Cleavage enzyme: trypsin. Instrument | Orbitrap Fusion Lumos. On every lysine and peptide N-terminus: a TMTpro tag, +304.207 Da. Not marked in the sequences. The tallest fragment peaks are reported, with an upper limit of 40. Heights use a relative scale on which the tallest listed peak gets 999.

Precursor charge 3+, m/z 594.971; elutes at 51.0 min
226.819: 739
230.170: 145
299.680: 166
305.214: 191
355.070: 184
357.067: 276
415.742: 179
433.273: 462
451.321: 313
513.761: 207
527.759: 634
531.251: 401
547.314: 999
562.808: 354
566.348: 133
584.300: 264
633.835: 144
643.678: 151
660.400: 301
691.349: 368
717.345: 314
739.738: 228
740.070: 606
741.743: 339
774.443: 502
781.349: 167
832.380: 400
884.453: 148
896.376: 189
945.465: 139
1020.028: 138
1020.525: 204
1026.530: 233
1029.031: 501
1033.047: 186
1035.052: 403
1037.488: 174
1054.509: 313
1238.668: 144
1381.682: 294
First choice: QNLNIDSVSEM(ox)RG
Reliability: 99%
Formula: C66[13C]7H124N20[15N]2O27S
Bonds covered: 6 of 12
Precursor neutral mass: 1781.891 Da
Peak assignments:
y7: 781.349
y8 +D: 896.376
b1 +Q: 433.273
b2 +N: 547.314
b3 +L: 660.400
b4 +N: 774.443
y5-CH4SO: 531.251
y8-CH4SO: 832.380
y9-CH4SO: 945.465
tag ion: 305.214